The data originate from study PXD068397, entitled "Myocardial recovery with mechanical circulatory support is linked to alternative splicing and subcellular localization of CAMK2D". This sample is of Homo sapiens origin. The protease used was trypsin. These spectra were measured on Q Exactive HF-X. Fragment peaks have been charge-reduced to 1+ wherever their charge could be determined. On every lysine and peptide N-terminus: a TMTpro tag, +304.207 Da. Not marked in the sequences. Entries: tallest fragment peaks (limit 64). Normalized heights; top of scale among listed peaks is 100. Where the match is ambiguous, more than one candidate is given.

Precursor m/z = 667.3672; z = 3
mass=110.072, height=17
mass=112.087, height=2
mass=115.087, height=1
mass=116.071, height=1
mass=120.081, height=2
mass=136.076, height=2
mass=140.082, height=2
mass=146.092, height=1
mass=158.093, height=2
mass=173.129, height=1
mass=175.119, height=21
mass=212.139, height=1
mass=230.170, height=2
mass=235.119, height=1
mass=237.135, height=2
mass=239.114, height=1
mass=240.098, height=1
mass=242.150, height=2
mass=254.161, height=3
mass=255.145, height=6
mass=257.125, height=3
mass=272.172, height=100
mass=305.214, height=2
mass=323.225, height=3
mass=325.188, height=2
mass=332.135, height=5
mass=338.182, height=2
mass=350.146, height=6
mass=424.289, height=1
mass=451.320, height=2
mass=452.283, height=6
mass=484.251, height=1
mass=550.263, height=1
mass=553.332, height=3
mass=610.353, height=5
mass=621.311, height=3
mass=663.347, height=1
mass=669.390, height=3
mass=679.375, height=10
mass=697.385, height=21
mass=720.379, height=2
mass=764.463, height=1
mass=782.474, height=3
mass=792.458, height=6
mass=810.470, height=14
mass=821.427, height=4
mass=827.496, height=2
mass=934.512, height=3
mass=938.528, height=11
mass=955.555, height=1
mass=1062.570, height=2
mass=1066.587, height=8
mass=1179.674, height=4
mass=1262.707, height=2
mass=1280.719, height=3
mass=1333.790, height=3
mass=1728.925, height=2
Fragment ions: y1 at 175.119; y2 at 272.172; y4 at 484.251; y5 at 621.311; y6 at 720.379; y7 at 821.427; y8 at 934.512; y9 at 1062.570; b1 at 452.283; b2 at 553.332; b3 at 610.353; b4 at 697.385; b5 at 810.470; b6 at 938.528; b7 at 1066.587; b8 at 1179.674; b9 at 1280.719; b13 at 1728.925; y1-NH3 at 158.093; y2-H2O at 254.161; y2-NH3 at 255.145; b4-H2O at 679.375; b5-H2O at 792.458; b9-H2O at 1262.707; a1 at 424.289; a4 at 669.390; a5 at 782.474; internal HP at 235.119; internal VH at 237.135; internal LQ at 242.150; internal QQ at 257.125; internal TVH at 338.182; internal HPD at 350.146; imm. H at 110.072; imm. R-NH3 at 112.087; imm. F at 120.081; intact tag at 305.214
Assignment: FTGSLQQLTVHPDPR
Posterior probability: 99%
Error: -0.7 ppm | Precursor neutral mass: 1999.080 Da | Residues whose order the peaks leave open: P12-D13